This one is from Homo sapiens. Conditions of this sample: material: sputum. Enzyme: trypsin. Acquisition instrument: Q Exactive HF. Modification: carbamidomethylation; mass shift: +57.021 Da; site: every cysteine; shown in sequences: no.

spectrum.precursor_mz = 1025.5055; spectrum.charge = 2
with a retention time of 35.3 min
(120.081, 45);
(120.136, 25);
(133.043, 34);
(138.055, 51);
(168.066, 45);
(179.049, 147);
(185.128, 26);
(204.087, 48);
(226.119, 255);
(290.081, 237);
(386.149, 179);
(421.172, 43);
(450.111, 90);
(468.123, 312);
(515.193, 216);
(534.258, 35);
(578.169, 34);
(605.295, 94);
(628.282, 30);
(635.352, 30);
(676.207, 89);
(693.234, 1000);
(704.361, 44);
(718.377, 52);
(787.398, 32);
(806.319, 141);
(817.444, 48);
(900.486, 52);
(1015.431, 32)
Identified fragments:
| m/z | ion |
|---|---|
| 120.08 | imm F |
| 133.04 | imm C(cam) |
| 179.05 | y1 |
| 185.13 | b2 |
| 226.12 | int. PQ |
| 290.08 | y2-H2O |
| 386.15 | int. PQC |
| 421.17 | int. GFTD |
| 450.11 | y3-H2O |
| 468.12 | y3 |
| 515.19 | int. PQCE |
| 578.17 | y4-H2O |
| 605.30 | b6 |
| 676.21 | y5-NH3 |
| 693.23 | y5 |
| 718.38 | b7 |
| 806.32 | y6 |
| 817.44 | b8 |
| 900.49 | b9-H2O |
| 1015.43 | y8-H2O |
Shortlist:
1. ALGFTDIVTVQVLPQCEC (prob. 90%)
Mods: only the fixed ones
Chemical formula: C89H144N22O29S2
Calculated monoisotopic mass: 2048.9911 Da
Error: +2.6 ppm
Intensity explained: 90%
Backbone bonds with an ion: 8 of 17
From protein: Integrin beta-2 (ITGB2, P05107)
Position in protein: 430-447
Measured neutral mass: 2048.996 Da
Residues the ladder does not order: A1-L2, G3-D6, T9-V12, P14-Q15, C16-E17